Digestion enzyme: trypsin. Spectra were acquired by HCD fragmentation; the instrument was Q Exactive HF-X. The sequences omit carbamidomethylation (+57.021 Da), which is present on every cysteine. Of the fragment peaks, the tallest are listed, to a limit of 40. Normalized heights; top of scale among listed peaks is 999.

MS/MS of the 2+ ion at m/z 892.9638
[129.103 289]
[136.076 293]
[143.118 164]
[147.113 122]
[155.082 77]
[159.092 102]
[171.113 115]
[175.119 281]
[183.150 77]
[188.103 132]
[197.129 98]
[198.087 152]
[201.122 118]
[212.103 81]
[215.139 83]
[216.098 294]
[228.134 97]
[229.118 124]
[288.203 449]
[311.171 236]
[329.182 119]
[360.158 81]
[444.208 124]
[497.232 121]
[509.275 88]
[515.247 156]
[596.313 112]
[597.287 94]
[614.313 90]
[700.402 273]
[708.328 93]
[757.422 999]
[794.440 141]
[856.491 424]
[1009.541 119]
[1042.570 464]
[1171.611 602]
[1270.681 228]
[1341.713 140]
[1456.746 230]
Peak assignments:
175.119	y1
288.203	y2
700.402	y6
757.422	y7
856.491	y8
1042.570	y9
1171.611	y10
1270.681	y11
1341.713	y12
1456.746	y13
216.098	b2
329.182	b3
444.208	b4
515.247	b5
614.313	b6
198.087	b2-H2O
311.171	b3-H2O
497.232	b5-H2O
597.287	b6-NH3
188.103	a2
143.118	int(AV-CO)
171.113	int(AV)
197.129	int(TI-H2O)
201.122	int(ID-CO)
215.139	int(TI)
229.118	int(ID)
159.092	Imm-W
Hits: {"NTIDAVEWVGP(ox)ALDLR": "70%"}